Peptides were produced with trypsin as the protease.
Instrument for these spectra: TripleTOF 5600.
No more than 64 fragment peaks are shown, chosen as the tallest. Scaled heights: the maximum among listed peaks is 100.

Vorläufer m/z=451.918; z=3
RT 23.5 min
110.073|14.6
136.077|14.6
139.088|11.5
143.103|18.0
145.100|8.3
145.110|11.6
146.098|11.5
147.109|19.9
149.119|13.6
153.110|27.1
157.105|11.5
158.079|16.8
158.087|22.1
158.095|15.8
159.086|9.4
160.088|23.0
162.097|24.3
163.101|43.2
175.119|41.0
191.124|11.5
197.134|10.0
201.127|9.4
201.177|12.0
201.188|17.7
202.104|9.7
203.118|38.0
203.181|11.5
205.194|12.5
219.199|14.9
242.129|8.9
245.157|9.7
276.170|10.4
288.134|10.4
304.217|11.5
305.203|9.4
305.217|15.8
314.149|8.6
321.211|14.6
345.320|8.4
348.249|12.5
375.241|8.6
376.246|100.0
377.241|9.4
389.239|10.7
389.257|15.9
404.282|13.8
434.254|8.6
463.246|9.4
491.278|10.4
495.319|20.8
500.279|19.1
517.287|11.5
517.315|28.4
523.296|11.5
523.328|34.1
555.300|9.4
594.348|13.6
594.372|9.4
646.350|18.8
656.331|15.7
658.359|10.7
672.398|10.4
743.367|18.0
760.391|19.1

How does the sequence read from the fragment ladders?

The precursor appears at m/z 451.918 with charge 3+; its neutral mass is 1352.732 Da.

y-ion series, C-terminus onward, starting at 19.018 (water plus a proton):
y1 175.119: +156.101 = R
y2 276.170: +101.051 = T
y3 389.257: +113.087 = L/I
y4 517.315: +128.058 = Q
y5 646.350: +129.035 = E
y6 760.391: +114.041 = N
From the last y ion up to MH+: 593.35 = an unassigned stretch

b ladder, read from the N-terminal end, beginning with a proton (1.007):
b1 376.246: +375.239 = A with the terminal +304.21
b2 523.328: +147.082 = F
b3 594.348: +71.020 = A

The matched sequence, (+304.21)-AFANEQLTR, has a theoretical mass of 1352.736 Da. The masses do not tell L from I, so that choice is not read from the ladders.

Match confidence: 99%
Peak labels:
m/z 175.119: y1
m/z 276.170: y2
m/z 389.257: y3
m/z 517.315: y4
m/z 646.350: y5
m/z 760.391: y6
m/z 376.246: b1
m/z 523.328: b2
m/z 594.348: b3
m/z 158.095: y1-NH3
m/z 500.279: y4-NH3
m/z 743.367: y6-NH3
m/z 348.249: a1
m/z 495.319: a2